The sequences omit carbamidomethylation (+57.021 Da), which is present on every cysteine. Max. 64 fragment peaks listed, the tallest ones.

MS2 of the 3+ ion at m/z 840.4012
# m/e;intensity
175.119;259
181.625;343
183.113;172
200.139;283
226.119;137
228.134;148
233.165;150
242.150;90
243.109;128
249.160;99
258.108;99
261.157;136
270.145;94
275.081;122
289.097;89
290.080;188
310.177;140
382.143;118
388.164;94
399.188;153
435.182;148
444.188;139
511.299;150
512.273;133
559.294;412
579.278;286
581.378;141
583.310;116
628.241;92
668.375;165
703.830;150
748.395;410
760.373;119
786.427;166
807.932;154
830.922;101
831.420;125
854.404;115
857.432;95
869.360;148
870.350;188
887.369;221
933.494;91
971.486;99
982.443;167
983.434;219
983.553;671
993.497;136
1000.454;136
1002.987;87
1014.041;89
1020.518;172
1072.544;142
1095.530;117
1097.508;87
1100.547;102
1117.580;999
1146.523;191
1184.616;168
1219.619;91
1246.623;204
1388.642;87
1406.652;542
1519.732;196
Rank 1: QVCQENQLICEPSFFQHLNK
Certainty: 99%
Runners-up: none found
Modified residues: only the fixed ones
Elemental formula: C109H167N31O34S2
Calculated monoisotopic mass: 2518.1733 Da
Mass error: +3.4 ppm
Bonds covered: 12 of 19
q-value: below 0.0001
Observed mass: 2518.182 Da
Stretches of unproven order: Q1-V2, Q4-Q7, F15-Q16, H17-L18, N19-K20
Ion assignments: a2 (200.14); b2 (228.13); internal-QL (242.15); internal-NQ (243.11); internal-QE (258.11); y2 (261.16); internal-CQ (289.10); internal-CE (290.08); b3 (388.16); y4 (511.30); y9(2+) (559.29); b5-17 (628.24); y11(2+) (703.83); y12(2+) (760.37); y6 (786.43); b7-18 (869.36); b7-17 (870.35); b7 (887.37); y7 (933.49); b8-18 (982.44); b8-17 (983.43); b8 (1000.45); y8 (1020.52); b9-18 (1095.53); y9-17 (1100.55); y9 (1117.58); y18(2+) (1146.52); y10 (1246.62); y11-18 (1388.64); y11 (1406.65); y12 (1519.73)

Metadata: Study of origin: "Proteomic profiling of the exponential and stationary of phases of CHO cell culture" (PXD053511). The sample derives from Cricetulus griseus. Experimental condition: strain: CHO-K1GS (non-antibody producing); material: cell pellet; medium: CD FortiCHO with 4 mM L-glutamine; treatment: cycloheximide before harvest; dose: 100 µg/ml for 5 min; time: 96 h (exponential phase). Enzymatic digestion was performed using trypsin. For these measurements the instrument was Orbitrap Eclipse and fragmentation was done by HCD.